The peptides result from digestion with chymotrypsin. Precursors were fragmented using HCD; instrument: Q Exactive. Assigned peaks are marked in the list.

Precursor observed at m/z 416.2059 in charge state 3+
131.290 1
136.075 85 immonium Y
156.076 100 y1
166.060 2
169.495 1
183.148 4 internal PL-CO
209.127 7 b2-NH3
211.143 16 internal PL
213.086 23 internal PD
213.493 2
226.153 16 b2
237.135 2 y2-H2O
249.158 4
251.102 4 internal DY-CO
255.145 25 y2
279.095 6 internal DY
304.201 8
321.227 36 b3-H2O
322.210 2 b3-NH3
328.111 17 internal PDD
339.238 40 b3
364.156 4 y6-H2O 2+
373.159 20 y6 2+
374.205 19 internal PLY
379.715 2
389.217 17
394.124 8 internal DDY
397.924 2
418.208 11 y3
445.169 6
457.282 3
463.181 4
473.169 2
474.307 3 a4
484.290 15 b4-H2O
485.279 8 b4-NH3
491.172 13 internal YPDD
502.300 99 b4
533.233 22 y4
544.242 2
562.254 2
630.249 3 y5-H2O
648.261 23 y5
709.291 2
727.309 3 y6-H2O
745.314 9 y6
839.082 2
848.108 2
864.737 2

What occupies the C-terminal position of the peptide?
The residue is histidine (H).

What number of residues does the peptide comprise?
Residue count: 10.

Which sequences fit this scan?
KPLYPDDYVH
Reliability: firm, 99%
Lower-ranked matches: n/a